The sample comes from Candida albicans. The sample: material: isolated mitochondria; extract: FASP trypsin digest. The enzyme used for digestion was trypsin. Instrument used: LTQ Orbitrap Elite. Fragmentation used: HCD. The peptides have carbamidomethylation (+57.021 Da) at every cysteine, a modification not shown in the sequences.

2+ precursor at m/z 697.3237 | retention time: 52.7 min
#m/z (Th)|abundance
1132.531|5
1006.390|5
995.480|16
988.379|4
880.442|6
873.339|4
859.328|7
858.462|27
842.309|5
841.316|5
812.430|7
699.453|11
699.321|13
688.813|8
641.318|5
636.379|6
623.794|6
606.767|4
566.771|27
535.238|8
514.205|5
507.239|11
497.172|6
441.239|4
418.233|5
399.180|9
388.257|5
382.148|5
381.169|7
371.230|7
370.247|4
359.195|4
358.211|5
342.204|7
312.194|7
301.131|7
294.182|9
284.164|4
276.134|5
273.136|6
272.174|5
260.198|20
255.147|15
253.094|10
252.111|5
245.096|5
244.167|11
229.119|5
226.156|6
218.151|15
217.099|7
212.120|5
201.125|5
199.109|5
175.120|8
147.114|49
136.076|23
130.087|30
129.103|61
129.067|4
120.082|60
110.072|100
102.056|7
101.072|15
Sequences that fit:
1) FNHDEDTFQLK, probability 99%
Mods: none | Elemental formula: C62H88N16O21 | Theoretical neutral mass: 1392.6310 Da | Mass error: +1.3 ppm | Share of listed intensity explained: 65% | Bonds covered: 9 of 10 | Observed mass: 1392.633 Da
Peak assignments: 110.072 [imm H], 129.103 [y1-18], 120.082 [imm F], 147.114 [y1], 130.087 [y1-17], 566.771 [y9(2+)], 260.198 [y2], 995.480 [y8], 101.072 [imm Q], 253.094 [internal HD], 399.180 [b3], 688.813 [parent-17(2+)], 102.056 [imm E], 859.328 [b7], 371.230 [y3-17], 381.169 [b3-18], 880.442 [y7], 636.379 [y5], 623.794 [y10(2+)], 1132.531 [y9], 276.134 [internal FQ], 245.096 [b2-17], 514.205 [b4], 1006.390 [b8], 842.309 [b7-17], 252.111 [internal NH], 841.316 [b7-18], 382.148 [b3-17], 388.257 [y3], 988.379 [b8-18], 370.247 [y3-18]